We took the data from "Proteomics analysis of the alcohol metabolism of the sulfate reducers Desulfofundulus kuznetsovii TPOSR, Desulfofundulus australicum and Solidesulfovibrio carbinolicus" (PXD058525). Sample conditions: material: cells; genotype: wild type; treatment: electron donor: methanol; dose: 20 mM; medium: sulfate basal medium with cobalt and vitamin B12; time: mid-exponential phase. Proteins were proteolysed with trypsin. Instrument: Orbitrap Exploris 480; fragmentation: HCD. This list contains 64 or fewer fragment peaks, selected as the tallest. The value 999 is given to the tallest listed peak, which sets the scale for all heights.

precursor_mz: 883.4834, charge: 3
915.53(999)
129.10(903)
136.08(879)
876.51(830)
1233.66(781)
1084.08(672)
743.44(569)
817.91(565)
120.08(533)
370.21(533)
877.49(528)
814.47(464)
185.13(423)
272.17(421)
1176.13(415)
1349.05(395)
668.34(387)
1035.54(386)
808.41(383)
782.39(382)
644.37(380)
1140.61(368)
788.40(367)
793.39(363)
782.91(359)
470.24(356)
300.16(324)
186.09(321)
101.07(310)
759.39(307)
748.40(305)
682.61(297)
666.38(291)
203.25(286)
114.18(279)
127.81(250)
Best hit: LGEVLH[Oxidation]DRVVGQDEAVTAVADAVLR
Probability correct: 0.35
Fragment assignments: 915.53 -> y9, 743.44 -> y7, 817.91 -> b15++, 814.47 -> y8, 1035.54 -> b9, 782.39 -> b14++, 644.37 -> y6, 300.16 -> b3, 101.07 -> imm(Q)